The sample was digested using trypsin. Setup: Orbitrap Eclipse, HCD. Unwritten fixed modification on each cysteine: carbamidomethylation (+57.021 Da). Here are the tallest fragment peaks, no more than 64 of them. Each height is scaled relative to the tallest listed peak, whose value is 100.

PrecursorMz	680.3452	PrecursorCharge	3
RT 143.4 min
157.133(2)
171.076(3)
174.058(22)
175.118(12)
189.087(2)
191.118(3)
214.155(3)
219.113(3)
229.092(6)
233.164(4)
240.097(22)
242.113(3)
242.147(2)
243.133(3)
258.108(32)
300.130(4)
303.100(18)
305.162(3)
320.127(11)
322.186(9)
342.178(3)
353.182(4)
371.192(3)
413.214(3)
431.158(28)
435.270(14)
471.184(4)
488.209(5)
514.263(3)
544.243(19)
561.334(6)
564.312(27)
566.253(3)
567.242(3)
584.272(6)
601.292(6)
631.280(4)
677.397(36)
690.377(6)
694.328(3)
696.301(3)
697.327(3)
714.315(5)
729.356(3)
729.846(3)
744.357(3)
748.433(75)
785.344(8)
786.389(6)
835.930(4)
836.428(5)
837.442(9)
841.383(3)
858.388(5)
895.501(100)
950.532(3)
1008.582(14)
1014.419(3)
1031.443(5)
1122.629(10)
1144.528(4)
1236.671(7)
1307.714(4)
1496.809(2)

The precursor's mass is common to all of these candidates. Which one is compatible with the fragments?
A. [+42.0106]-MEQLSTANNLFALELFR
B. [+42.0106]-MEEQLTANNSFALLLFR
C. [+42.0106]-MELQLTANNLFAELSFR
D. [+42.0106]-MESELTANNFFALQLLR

(A)
A count of matched b and y ions gives 18 for A, 5 for B, 5 for C and 4 for D.

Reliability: 99%
Peak labels:
internal ST-H2O: 171.076
b1: 174.058
y1: 175.118
internal ST: 189.087
internal FA-CO: 191.118
internal QL-CO: 214.155
internal FA: 219.113
internal NN: 229.092
internal EQ-H2O: 240.097
internal QL: 242.147
internal LE: 243.133
internal EQ: 258.108
internal ANN: 300.130
b2: 303.100
y2-NH3: 305.162
y2: 322.186
internal NNL: 342.178
internal EQL-H2O: 353.182
internal EQL: 371.192
internal ANNL: 413.214
b3: 431.158
y3: 435.270
b4: 544.243
y4: 564.312
b5: 631.280
y5: 677.397
b6-H2O: 714.315
y6: 748.433
b7-H2O: 785.344
y7: 895.501
y8: 1008.582
b9-NH3: 1014.419
b9: 1031.443
y9: 1122.629
b10: 1144.528
y10: 1236.671
y11: 1307.714
Further peaks fit a co-eluting peptide: VKEDEDDKTVLDLAVVLFETATLR, 4+, precursor 680.61. Ions: y5 561.334, y6 690.377, y7 837.442, y8 950.532